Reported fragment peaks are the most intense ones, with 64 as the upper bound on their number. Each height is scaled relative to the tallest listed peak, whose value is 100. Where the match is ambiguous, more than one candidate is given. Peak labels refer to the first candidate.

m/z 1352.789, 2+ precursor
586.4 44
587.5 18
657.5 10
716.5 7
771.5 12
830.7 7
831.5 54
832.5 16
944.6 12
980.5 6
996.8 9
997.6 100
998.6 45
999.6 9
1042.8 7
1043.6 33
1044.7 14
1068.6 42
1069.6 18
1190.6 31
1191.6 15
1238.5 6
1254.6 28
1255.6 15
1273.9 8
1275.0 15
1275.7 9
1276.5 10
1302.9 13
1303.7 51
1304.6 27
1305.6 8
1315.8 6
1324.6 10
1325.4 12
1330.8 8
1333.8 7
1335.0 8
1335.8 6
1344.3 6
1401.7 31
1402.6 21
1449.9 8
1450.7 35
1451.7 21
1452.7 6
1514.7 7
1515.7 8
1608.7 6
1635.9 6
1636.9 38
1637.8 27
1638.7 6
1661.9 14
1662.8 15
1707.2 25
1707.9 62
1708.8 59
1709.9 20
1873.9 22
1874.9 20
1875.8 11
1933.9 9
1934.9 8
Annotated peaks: 586.4 [y3]; 657.5 [y4]; 771.5 [y5]; 997.6 [y7]; 1068.6 [y8]; 1254.6 [y9]; 1401.7 [y10]; 1514.7 [y11]; 1661.9 [y12]; 1873.9 [y14]; 716.5 [b2]; 831.5 [b3]; 944.6 [b4]; 1043.6 [b5]; 1190.6 [b6]; 1303.7 [b7]; 1450.7 [b8]; 1636.9 [b9]; 1707.9 [b10]; 1933.9 [b12]; 980.5 [y7-NH3]; 1275.7 [a7]; 1608.7 [a9]; 832.5 [b3+i]; 998.6 [y7+i]; 1044.7 [b5+i]; 1069.6 [y8+i]; 1191.6 [b6+i]; 1255.6 [y9+i]; 1304.6 [b7+i]; 1402.6 [y10+i]; 1451.7 [b8+i]; 1515.7 [y11+i]; 1637.8 [b9+i]; 1662.8 [y12+i]; 1708.8 [b10+i]; 1874.9 [y14+i]; 1934.9 [b12+i]
Best candidate: (+229.16)-K(+229.16)EDLVFIFWAPENAPLK(+229.16)
Probability: 99%
Share of listed intensity explained: 80%; Backbone bonds with an ion: 12 of 16; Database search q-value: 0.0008; Stretches of unproven order: K1-E2, P11-E12, P15-K17

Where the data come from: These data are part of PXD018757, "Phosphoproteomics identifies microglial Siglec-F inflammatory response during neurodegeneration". Sample from Mus musculus. Conditions of this sample: method: TMT labelled, phosphopeptide enrichment, LC-MS/MS. The protease used was trypsin. The fragments were produced by CID. Fragment masses are of low resolution, good to about 0.5 m/z.